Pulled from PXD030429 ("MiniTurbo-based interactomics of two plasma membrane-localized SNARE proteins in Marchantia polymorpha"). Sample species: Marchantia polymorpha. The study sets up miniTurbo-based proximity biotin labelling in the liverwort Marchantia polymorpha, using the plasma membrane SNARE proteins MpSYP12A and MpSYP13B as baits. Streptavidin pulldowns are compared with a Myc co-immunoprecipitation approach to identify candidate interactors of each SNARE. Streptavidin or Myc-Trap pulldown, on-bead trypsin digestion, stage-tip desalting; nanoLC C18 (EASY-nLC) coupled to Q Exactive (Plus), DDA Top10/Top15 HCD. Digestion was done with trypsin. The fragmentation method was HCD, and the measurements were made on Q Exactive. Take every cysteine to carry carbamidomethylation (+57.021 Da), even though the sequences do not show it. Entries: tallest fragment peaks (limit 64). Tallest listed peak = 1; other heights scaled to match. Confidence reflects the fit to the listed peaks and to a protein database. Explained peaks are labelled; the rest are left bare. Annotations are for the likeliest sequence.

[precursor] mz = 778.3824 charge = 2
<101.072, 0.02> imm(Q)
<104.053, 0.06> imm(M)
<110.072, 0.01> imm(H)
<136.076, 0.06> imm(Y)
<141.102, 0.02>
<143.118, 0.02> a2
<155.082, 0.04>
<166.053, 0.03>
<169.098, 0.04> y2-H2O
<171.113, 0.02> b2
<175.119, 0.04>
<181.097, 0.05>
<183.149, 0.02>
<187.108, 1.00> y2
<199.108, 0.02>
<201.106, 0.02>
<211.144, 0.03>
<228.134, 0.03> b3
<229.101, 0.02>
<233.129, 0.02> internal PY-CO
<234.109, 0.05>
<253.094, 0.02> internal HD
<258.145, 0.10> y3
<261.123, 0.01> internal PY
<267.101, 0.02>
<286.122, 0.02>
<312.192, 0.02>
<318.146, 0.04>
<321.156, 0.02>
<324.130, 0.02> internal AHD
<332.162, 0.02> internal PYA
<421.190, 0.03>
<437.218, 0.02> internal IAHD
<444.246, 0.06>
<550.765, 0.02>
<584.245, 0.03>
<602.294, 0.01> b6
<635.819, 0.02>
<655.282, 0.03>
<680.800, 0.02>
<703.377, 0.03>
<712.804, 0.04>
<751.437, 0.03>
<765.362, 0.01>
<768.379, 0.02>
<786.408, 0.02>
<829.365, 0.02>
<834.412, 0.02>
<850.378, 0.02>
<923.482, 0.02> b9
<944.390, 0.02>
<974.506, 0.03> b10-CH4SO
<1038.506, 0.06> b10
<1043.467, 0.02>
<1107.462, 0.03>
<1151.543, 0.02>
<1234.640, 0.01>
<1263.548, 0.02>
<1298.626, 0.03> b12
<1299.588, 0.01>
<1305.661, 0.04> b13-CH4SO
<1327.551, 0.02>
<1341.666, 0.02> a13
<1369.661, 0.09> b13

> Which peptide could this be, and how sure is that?
GLGM[Oxidation]QVIAHDPYAPA, 99%

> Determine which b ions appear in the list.
b2, b3, b6, b9, b10, b12 and b13.

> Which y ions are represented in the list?
y2 and y3.